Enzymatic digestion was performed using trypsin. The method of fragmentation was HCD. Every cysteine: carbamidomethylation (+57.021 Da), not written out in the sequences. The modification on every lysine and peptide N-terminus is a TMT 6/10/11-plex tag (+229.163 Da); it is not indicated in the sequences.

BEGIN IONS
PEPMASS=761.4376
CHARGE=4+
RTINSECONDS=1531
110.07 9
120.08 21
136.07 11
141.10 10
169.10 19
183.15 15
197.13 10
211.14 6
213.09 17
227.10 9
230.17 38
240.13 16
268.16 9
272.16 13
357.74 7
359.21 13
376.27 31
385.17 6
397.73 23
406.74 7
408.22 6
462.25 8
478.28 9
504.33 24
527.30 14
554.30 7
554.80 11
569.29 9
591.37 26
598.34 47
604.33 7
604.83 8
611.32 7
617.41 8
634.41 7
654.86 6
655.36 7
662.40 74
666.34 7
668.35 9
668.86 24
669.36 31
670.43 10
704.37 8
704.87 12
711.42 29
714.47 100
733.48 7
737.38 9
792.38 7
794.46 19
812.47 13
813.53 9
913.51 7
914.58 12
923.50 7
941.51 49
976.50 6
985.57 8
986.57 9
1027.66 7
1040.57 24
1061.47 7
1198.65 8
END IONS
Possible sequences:
1) EPAALTEVPAAPAPESALAITVPIQK [99%]
Elemental formula: C133[13C]8H234N30[15N]2O41; Mass error: -6.7 ppm; Neutral mass: 3041.721 Da; Order not shown by the fragments: P2-A3, P9-A19
Fragment annotation:
int PA-28	141.10
int PA	169.10
int PI-28	183.15
int VP	197.13
int PI	211.14
int PE	227.10
cleaved tag	230.17
int PAA	240.13
int VPA	268.16
int SAL	272.16
y(4)^2+	357.74
b(1)	359.21
y(1)	376.27
int APES	385.17
int PAAPA	408.22
y(2)	504.33
b(3)	527.30
int PESALA	569.29
b(4)	598.34
y(3)	617.41
b(5)	711.42
y(4)	714.47
b(6)-18	794.46
b(6)	812.47
y(5)	813.53
a(7)	913.51
y(6)	914.58
b(7)-18	923.50
b(7)	941.51
y(7)	1027.66
b(8)	1040.57